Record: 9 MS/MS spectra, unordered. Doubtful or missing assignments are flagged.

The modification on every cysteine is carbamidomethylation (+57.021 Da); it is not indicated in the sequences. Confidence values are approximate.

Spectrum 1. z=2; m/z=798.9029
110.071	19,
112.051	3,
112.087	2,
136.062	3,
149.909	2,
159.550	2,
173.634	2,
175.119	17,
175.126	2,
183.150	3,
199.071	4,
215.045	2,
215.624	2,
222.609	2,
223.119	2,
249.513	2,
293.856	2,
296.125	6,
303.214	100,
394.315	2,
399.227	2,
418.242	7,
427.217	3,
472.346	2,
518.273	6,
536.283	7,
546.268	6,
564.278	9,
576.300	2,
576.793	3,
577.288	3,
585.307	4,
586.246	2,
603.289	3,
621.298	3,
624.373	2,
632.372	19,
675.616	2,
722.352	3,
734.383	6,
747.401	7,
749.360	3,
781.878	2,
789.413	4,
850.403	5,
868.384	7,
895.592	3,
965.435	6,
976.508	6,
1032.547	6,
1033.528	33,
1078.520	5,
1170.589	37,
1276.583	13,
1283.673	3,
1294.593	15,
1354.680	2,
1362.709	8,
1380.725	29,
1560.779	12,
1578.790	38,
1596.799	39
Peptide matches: {"ESPLHGTQN(deam)TIN(deam)KR": "very strong"}
Chemical formula: C66H109N21O25
Theoretical neutral mass: 1595.7903 Da
Intensity explained: 76%
Source protein: Avidin (AVD, P02701)
Organism: Gallus gallus
Ions assigned: y2 = 303.21, prec = 1596.80, y10 = 1170.59, y9 = 1033.53, y12 = 1380.73, y5 = 632.37, imm H = 110.07, y1 = 175.12, b12 = 1294.59, b12-H2O = 1276.58, b5 = 564.28, y12-H2O = 1362.71, y3 = 418.24, a5 = 536.28, y6 = 747.40, b9 = 965.44, y13²⁺ = 734.38, y8 = 976.51, b3-H2O = 296.13, b5-H2O = 546.27, b8 = 850.40, b2-H2O = 199.07, y10-H2O²⁺ = 576.79, y11 = 1283.67, b6-H2O = 603.29, b6 = 621.30, y10-NH3²⁺ = 577.29, b4 = 427.22, b7 = 722.35, imm R-NH3 = 112.09, a4 = 399.23

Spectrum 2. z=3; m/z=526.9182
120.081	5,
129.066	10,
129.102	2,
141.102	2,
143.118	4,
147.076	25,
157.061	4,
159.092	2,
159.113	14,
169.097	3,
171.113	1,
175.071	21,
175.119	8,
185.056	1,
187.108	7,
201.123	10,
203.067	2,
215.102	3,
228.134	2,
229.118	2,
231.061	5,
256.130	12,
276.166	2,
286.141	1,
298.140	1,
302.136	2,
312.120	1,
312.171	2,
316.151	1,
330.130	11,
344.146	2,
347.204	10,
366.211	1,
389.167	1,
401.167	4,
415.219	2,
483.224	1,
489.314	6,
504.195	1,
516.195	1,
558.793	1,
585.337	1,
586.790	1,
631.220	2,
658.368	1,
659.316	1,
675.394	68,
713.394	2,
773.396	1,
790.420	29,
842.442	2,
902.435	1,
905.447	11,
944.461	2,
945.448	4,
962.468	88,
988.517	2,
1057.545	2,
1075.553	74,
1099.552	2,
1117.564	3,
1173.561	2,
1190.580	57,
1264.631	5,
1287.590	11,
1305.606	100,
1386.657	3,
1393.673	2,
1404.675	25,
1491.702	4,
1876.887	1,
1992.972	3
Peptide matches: unidentified

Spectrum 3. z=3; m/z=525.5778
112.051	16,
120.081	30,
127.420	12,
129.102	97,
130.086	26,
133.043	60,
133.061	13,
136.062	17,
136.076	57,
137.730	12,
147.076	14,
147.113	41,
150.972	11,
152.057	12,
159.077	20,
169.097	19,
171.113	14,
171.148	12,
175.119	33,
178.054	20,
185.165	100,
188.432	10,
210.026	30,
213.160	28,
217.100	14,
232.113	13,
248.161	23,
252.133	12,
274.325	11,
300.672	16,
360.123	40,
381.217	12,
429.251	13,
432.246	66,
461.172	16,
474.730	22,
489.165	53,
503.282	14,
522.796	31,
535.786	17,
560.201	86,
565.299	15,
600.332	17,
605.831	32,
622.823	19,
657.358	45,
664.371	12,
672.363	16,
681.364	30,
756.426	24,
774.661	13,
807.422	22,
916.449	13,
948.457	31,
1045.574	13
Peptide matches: {"(+26)-M(ox)ADEAVCVGPAPTSK": "strong"}
Theoretical neutral mass: 1573.7116 Da
Intensity explained: 43%
Source protein: Propionyl-CoA carboxylase alpha chain, mitochondrial (PCCA, P05165)
Organism: Homo sapiens
Ions assigned: y1-H2O = 129.10, b5 = 560.20, y4 = 432.25, imm C(cam) = 133.04, b4 = 489.17, y7 = 657.36, y1 = 147.11, b3 = 360.12, y1-NH3 = 130.09, y8 = 756.43, y6 = 600.33, y6²⁺ = 300.67, a4 = 461.17, y5 = 503.28, a2 = 217.10, y9 = 916.45

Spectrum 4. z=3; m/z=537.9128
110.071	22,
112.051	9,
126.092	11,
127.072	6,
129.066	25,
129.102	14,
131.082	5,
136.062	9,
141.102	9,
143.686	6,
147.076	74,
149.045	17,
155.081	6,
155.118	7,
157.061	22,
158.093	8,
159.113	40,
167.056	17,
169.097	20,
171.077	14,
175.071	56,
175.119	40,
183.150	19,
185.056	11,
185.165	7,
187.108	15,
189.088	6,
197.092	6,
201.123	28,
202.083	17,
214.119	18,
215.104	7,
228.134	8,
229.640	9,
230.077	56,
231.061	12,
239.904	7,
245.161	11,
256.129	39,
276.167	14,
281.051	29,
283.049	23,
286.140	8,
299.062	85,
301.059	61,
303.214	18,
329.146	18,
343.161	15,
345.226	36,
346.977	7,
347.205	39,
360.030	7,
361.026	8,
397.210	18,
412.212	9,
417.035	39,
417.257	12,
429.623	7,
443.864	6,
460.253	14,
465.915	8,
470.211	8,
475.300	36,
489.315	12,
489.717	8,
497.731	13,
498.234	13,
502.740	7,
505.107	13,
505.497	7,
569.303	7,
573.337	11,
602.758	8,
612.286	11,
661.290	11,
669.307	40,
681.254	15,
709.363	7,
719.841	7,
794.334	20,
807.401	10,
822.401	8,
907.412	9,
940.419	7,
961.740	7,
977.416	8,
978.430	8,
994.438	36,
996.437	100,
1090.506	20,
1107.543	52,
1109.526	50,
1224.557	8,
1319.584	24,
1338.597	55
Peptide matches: not identified

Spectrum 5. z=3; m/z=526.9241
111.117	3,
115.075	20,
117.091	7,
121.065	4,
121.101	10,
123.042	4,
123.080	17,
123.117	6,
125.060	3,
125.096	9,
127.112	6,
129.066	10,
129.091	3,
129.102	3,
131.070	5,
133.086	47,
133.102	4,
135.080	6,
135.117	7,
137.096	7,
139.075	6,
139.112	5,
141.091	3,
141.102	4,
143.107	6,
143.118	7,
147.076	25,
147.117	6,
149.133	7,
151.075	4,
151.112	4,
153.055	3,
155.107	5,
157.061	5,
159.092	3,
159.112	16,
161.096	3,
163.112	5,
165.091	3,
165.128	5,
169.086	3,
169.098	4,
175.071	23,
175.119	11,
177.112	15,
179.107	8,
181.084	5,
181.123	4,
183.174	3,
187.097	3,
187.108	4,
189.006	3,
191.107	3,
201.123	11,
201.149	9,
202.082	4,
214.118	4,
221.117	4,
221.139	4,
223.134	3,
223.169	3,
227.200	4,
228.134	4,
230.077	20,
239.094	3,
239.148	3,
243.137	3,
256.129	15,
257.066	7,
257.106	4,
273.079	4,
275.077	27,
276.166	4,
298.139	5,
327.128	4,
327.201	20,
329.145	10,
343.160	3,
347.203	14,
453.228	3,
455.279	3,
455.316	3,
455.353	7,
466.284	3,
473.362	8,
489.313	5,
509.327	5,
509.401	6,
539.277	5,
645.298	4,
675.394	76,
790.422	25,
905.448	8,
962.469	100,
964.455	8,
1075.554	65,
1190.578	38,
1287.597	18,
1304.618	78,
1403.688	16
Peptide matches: not identified

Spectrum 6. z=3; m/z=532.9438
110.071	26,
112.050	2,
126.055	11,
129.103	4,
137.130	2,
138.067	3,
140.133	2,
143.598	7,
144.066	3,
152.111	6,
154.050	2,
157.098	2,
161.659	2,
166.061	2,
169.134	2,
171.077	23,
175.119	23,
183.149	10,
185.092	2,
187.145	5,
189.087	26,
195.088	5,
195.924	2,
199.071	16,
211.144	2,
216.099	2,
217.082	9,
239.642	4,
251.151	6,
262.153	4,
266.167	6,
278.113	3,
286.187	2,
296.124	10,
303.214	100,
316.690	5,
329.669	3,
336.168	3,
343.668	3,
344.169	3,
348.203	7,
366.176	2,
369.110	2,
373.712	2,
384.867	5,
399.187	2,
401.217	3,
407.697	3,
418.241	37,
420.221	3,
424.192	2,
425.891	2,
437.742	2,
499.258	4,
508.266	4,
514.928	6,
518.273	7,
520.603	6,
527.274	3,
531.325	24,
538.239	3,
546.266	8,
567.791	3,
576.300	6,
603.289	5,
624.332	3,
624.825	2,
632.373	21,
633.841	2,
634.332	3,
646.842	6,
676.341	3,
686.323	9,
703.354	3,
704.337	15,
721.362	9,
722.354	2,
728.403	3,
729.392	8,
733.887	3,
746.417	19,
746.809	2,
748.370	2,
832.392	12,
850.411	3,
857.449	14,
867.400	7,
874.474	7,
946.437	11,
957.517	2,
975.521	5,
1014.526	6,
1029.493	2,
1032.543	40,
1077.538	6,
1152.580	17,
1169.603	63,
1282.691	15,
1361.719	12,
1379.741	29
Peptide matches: none found

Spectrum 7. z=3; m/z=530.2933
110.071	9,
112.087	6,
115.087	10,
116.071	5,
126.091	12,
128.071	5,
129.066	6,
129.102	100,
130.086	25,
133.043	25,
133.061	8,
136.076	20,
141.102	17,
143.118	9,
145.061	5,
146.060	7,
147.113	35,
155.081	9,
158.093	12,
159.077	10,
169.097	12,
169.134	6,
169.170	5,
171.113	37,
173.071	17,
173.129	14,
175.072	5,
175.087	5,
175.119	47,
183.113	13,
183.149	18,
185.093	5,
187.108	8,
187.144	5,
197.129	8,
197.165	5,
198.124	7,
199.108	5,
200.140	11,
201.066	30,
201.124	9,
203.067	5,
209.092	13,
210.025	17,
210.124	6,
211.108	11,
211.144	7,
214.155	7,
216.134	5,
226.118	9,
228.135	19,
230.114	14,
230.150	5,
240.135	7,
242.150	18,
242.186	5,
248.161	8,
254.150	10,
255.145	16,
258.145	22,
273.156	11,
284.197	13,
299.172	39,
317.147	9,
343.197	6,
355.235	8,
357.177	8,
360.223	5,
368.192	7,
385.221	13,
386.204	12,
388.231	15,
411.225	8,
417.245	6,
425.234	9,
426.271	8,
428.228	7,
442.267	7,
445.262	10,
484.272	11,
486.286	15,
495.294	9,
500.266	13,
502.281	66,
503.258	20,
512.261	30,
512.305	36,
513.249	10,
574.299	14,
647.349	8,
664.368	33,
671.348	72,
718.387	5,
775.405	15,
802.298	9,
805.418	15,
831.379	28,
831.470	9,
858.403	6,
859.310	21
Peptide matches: {"K(ac)ALEAITTASENIGK selected as M+1": "weak"}
Ions assigned: y1-H2O = 129.10, y1 = 147.11, y1-NH3 = 130.09, b2 = 242.15, b7²⁺ = 385.22, imm K(ac)-NH3 = 126.09, b4 = 484.27, a1 = 143.12, b3 = 355.24, y6 = 647.35, y2-NH3 = 187.11, a2 = 214.16, y4²⁺ = 216.13, y7 = 718.39

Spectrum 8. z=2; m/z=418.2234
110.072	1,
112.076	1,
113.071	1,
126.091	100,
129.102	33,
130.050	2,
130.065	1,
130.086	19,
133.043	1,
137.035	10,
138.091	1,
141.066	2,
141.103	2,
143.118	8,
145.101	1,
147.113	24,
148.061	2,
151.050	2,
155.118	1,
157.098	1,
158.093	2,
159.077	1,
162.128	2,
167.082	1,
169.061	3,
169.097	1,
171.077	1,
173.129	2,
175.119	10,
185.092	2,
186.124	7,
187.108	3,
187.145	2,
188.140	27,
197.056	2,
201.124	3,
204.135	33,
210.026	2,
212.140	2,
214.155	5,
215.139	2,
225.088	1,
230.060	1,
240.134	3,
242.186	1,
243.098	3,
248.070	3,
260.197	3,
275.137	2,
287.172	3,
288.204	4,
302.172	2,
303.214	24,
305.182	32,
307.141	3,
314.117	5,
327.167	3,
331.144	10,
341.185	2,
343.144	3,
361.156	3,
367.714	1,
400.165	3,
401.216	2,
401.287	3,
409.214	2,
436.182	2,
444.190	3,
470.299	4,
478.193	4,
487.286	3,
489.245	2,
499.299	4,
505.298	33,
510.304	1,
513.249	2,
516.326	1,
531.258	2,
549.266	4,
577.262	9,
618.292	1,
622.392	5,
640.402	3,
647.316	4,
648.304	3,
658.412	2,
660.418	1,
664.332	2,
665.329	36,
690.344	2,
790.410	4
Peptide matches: {"K(ac)CSLTGK": "weak", "(ac)-KCSLTGK": "weak"}
Source protein: Avidin (AVD, P02701)
Organism: Gallus gallus
Ions assigned (first sequence): imm K(ac)-NH3 = 126.09, y6 = 665.33, y1-H2O = 129.10, y5 = 505.30, y2 = 204.14, y3 = 305.18, y1 = 147.11, y1-NH3 = 130.09, b2 = 331.14, a1 = 143.12, y2-H2O = 186.12, b2-NH3 = 314.12, y6-H2O = 647.32, b3-H2O = 400.17, y4-NH3²⁺ = 201.12, internal CSL = 361.16, y5-H2O = 487.29, internal CSL-H2O = 343.14, y6-NH3 = 648.30, y3-H2O = 287.17, y2-NH3 = 187.11, b4-H2O = 513.25, b4 = 531.26, internal SLT = 302.17, prec-H2O²⁺ = 409.21, imm C(cam) = 133.04

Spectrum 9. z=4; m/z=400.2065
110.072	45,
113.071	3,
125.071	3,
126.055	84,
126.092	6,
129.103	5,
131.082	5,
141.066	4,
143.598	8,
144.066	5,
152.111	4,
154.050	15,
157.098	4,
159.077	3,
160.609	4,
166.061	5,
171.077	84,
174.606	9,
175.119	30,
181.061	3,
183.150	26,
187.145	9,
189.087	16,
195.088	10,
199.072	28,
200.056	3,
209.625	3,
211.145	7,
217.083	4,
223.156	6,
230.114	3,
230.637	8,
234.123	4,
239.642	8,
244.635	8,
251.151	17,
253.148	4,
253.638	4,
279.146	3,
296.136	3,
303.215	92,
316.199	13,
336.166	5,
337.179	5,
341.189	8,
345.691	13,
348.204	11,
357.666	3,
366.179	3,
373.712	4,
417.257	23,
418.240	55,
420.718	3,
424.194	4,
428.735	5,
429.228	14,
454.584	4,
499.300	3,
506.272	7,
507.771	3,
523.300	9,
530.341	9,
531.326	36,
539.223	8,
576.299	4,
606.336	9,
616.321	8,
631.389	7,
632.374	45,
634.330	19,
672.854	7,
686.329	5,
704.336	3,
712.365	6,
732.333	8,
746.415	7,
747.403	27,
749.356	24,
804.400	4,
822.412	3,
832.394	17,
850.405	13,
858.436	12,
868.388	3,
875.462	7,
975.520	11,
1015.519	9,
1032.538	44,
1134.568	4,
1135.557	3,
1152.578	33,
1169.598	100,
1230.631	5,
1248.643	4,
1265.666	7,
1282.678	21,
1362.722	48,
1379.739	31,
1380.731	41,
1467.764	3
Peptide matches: none found

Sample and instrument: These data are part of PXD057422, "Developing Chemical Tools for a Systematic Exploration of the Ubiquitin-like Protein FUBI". This one is from Homo sapiens. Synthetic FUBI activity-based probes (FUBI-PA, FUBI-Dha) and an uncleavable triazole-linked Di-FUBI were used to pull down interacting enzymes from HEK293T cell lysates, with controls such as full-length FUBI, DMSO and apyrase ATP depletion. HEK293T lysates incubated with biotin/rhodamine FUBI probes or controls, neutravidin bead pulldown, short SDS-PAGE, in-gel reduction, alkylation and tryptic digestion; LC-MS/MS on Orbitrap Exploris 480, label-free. The sample was digested using trypsin. Instrument: Orbitrap Exploris 480. Note that fragments of known charge are reported as if singly charged.